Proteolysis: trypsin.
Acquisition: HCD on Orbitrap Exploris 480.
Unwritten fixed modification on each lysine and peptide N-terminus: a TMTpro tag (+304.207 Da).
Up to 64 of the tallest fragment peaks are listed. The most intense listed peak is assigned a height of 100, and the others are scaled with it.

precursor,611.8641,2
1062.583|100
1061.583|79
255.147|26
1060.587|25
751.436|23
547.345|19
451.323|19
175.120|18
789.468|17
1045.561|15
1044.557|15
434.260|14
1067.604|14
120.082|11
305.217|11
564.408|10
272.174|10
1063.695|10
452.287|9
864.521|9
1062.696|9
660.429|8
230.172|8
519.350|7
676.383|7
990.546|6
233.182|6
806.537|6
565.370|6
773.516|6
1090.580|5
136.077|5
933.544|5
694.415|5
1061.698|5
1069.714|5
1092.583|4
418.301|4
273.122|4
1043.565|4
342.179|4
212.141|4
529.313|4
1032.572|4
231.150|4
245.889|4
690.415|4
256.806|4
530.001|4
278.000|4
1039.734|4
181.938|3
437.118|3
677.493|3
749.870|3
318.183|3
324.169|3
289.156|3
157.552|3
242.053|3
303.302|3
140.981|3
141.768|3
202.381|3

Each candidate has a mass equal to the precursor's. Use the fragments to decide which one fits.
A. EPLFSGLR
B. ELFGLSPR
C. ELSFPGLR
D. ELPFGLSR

B, that is, ELFGLSPR.

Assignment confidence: 99%
Fragment annotation:
120.082	imm(F)
175.120	y1+
255.147	y2-NH3+
272.174	y2+
305.217	whole tag
318.183	internal LFG
342.179	y3-NH3+
434.260	b1+
519.350	a2+
529.313	y5+
547.345	b2+
676.383	y6+
694.415	b3+
751.436	b4+
789.468	y7+
864.521	b5+
933.544	b6-H2O+